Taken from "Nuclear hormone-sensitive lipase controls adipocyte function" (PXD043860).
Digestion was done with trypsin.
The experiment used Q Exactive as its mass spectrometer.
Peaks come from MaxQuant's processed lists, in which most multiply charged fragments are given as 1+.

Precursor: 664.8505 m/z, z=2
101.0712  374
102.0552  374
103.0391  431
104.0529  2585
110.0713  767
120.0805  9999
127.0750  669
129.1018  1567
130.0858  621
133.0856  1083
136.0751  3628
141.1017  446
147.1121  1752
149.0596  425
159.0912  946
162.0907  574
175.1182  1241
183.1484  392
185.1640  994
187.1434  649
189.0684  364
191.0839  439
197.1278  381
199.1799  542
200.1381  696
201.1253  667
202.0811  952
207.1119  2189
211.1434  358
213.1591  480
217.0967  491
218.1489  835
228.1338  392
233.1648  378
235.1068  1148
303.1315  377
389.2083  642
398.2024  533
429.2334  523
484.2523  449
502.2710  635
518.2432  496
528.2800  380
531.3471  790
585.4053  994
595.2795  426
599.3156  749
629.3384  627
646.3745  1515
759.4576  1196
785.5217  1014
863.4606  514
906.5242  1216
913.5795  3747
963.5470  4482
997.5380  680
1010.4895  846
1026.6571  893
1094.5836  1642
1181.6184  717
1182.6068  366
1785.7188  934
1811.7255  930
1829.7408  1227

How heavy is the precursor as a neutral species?
Mass (neutral) 1327.686 Da, computed as (m/z − 1.00728) × 2.

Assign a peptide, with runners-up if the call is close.
FSMGFIDSIIAK (confidence 99%)

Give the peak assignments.
104.0529 imm(M)
120.0805 imm(F)
129.1018 y1-H2O
130.0858 y1-NH3
147.1121 y1
189.0684 internal MG
200.1381 y2-H2O
201.1253 y2-NH3
207.1119 a2
217.0967 b2-H2O
218.1489 y2
235.1068 b2
429.2334 internal IDSI
531.3471 y5
646.3745 y6
759.4576 y7
906.5242 y8
963.5470 y9
1094.5836 y10
1181.6184 y11